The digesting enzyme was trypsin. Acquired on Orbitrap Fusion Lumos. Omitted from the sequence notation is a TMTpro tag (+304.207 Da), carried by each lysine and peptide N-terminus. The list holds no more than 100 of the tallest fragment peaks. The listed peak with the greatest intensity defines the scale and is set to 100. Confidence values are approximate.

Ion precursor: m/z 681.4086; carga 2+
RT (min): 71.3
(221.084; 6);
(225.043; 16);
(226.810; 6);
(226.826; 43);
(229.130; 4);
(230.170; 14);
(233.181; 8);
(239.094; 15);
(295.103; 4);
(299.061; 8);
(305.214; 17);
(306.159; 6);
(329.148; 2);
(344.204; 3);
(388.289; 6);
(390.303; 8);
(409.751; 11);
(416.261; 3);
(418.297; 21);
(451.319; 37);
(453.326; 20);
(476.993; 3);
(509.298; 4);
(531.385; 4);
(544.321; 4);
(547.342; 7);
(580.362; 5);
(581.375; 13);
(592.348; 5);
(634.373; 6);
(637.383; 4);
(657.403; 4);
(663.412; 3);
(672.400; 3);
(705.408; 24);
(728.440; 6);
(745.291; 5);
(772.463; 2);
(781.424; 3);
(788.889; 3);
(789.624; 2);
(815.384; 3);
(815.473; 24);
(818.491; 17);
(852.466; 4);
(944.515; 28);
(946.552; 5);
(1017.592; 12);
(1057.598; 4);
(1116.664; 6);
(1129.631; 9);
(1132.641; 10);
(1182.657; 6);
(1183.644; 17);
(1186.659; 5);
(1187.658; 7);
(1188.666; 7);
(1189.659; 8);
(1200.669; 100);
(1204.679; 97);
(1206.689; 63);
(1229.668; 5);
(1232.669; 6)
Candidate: IQ[Deamidated]SAIQAVAR
Certainty: 99%
Elemental formula: C53[13C]7H105N15[15N]2O18
Calculated monoisotopic mass: 1360.7999 Da
Share of listed intensity explained: 24%
From protein: Small ribosomal subunit protein uS4A (rpsD1, Q6MJ35)
Position in protein: 157-166
Protein's organism: Bdellovibrio bacteriovorus
Observed mass: 1360.803 Da
Marked peaks: 944.515 -> y9; 705.408 -> b4; 815.473 -> y8; 418.297 -> b1; 305.214 -> intact tag; 818.491 -> b5; 1017.592 -> b7; 390.303 -> a1; 547.342 -> b2; 634.373 -> b3; 1116.664 -> b8; 728.440 -> y7; 946.552 -> b6; 544.321 -> y5; 229.130 -> y2-NH3; 657.403 -> y6; 672.400 -> precursor-H2O²⁺; 416.261 -> y4